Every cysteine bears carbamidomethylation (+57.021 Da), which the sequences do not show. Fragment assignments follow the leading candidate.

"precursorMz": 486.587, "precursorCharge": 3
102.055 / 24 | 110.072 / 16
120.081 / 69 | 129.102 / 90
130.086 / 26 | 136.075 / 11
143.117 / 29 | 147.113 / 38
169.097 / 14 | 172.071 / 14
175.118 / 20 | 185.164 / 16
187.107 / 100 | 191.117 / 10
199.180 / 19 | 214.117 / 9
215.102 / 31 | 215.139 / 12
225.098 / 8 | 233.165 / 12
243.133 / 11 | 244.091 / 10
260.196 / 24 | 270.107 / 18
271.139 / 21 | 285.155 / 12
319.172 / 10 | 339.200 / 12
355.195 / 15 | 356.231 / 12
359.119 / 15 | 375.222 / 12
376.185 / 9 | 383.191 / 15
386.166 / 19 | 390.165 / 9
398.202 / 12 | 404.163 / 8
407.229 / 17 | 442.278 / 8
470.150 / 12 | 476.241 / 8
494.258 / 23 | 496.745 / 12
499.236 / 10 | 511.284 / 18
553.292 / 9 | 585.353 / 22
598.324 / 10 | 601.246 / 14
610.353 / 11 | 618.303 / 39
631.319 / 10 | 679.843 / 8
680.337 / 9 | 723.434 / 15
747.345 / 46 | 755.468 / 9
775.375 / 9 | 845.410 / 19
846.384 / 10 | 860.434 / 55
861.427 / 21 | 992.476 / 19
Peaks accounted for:
m/z 147.11: y1 +K
m/z 260.20: y2 +I
m/z 375.22: y3 +D
m/z 618.30: y5 +NE
m/z 747.35: y6 +E
m/z 860.43: y7 +L
m/z 215.10: b2 +DV
m/z 598.32: b6
m/z 129.10: y1-H2O
m/z 130.09: y1-NH3
m/z 187.11: a2
m/z 271.14: VNG internal
m/z 285.16: NGI internal
m/z 359.12: NED internal
m/z 102.06: Imm-E
Ranked matches:
1. DVVNGILENEDIK, firm
Calculated monoisotopic mass: 1456.7409 Da; Explained intensity: 43%; Bonds covered: 7 of 12; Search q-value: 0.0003; Precursor neutral mass: 1456.739 Da; Residues whose order the peaks leave open: D1-V2, V3-I6, N9-E10

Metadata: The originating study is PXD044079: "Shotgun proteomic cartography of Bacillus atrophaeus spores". Species sampled: Bacillus atrophaeus ATCC 9372. Experimental condition: strain: ATCC 9372; material: spores; extract: SDS-PAGE single band, trypsin digest. The peptides come from proteins digested with trypsin. Acquisition was done on Q Exactive HF.